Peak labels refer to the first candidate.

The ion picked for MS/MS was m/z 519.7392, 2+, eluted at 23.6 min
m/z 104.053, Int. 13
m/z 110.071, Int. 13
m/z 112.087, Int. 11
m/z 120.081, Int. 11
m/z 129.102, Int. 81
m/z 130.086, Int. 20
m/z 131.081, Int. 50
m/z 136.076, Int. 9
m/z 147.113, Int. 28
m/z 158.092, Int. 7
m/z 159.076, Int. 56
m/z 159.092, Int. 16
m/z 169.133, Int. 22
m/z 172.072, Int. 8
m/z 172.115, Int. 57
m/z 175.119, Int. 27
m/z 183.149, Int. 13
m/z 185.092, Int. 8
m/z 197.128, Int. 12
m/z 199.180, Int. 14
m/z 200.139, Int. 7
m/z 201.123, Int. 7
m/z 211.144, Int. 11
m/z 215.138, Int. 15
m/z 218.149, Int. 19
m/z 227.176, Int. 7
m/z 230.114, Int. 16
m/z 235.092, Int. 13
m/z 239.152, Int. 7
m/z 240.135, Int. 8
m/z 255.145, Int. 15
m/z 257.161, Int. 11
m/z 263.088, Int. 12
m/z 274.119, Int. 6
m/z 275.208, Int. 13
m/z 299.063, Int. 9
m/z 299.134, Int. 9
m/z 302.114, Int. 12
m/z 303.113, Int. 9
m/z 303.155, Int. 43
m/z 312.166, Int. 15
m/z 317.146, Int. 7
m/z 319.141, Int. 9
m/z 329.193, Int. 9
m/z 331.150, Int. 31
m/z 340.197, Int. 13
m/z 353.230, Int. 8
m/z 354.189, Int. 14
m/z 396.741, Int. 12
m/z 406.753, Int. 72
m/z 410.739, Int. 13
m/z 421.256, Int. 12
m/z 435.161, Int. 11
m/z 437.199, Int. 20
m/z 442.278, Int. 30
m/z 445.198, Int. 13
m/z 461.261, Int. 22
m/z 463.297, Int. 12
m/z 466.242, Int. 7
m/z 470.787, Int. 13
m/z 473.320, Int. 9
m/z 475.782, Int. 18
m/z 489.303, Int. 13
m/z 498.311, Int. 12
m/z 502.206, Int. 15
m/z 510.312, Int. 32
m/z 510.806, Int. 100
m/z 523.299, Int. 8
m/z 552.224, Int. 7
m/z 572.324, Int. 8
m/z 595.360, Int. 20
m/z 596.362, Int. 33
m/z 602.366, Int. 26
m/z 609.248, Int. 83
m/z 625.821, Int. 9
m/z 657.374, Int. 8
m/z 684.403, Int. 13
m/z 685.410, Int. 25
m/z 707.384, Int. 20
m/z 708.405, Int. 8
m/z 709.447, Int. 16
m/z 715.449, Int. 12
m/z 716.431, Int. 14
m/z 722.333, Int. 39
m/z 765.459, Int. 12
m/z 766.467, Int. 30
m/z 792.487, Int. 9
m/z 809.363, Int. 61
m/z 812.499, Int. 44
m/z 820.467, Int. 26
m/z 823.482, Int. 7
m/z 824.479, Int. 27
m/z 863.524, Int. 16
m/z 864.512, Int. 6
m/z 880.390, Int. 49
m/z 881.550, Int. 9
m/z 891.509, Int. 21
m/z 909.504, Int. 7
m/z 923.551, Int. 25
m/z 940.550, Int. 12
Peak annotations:
ion	m/z
y1 +R	175.119
y3 +MM	437.199
y4 +D	552.224
y5 +G	609.248
y6 +L	722.333
y7 +S	809.363
b2 +SA	159.076
b3 +A	230.114
b4 +S	317.146
y1-NH3	158.092
b4-H2O	299.134
a2	131.081
imm. M	104.053
imm. R-NH3	112.087
Possible peptides: {"SAASLGDMMR": "secure"}
Modifications: none
Formula: C40H71N13O15S2
Mass error: +0.4 ppm
Share of listed intensity explained: 21%
Protein match: Uncharacterized protein (Amuc_1570, B2ULK4)
Protein positions: 26-35
Species: Akkermansia muciniphila

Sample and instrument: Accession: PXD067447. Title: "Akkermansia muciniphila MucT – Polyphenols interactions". The material is from Akkermansia muciniphila ATCC BAA-835. Sample conditions: strain: MucT (ATCC BAA-835); material: cells; medium: basal medium; treatment: vehicle control; time: 12 h. The peptides come from proteins digested with trypsin. Data were collected with HCD fragmentation on Orbitrap Exploris 480.